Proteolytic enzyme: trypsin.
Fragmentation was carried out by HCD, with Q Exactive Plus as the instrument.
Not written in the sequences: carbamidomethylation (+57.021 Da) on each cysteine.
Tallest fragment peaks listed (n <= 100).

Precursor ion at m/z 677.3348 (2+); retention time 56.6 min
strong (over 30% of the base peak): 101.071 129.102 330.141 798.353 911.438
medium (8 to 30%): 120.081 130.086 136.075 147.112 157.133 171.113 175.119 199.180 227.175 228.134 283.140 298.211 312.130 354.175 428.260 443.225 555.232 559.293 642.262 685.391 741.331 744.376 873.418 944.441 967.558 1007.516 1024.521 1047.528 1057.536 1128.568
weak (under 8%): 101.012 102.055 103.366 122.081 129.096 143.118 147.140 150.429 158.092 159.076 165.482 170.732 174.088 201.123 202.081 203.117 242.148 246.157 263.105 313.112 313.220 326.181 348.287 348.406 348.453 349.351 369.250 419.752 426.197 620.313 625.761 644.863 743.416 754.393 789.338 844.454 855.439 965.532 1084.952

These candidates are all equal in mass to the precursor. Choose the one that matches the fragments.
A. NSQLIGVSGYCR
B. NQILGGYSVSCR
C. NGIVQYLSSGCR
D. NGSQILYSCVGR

Best fit: A
Per candidate, the matched b and y ions number 11 for A, 2 for B, 2 for C and 3 for D.

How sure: 0.99
Labelled peaks:
m/z 798.353: y_7
m/z 911.438: y_8
m/z 330.141: b_3
m/z 101.071: Imm-Q
m/z 1024.521: y_9
m/z 642.262: y_5
m/z 443.225: b_4
m/z 175.119: y_1
m/z 136.075: Imm-Y
m/z 741.331: y_6
m/z 555.232: y_4
m/z 171.113: int(IG)
m/z 312.130: b_3-H2O
m/z 202.081: b_2
m/z 620.313: y_11^2+
m/z 426.197: b_4-NH3
m/z 174.088: a_2
m/z 313.112: b_3-NH3
m/z 143.118: int(IG-CO)
m/z 242.148: int(QL)
m/z 158.092: y_1-NH3
Probably mixed in: LIALAENAGANAAR (2+), giving b_2 227.175, y_2 246.157, b_3 298.211, y_6 559.293, y_8 744.376, y_9 873.418, y_11 1057.536, y_12 1128.568